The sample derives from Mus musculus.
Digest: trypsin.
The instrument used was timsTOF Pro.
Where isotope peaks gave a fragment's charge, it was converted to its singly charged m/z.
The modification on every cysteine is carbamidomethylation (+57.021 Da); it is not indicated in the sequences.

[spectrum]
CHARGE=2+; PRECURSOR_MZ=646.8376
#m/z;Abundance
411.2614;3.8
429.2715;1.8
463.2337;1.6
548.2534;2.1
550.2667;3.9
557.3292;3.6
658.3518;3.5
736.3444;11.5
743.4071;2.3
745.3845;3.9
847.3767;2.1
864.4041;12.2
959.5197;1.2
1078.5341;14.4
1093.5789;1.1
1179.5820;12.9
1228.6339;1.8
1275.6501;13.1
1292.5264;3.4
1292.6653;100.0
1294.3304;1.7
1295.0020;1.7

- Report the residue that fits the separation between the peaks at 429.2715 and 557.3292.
  The gap is 128.0577, which matches glutamine (Q), residue mass 128.0586.

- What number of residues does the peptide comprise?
  Its length is 10 residues.

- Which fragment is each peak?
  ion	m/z
y4+	463.2337
y5+ +S	550.2667
y6+ +W	736.3444
y7+ +Q	864.4041
y8+ +K[+86.0368]	1078.5341
y9+ +T	1179.5820
b3+ +ITK[+86.0368]	429.2715
b4+ +Q	557.3292
b5+ +W	743.4071
y7-NH3+	847.3767
b3-H2O+	411.2614
prec+	1292.6653

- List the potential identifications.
  ITK[+86.0368]QWSGCVK
Assignment confidence: probable
Also possible: nothing close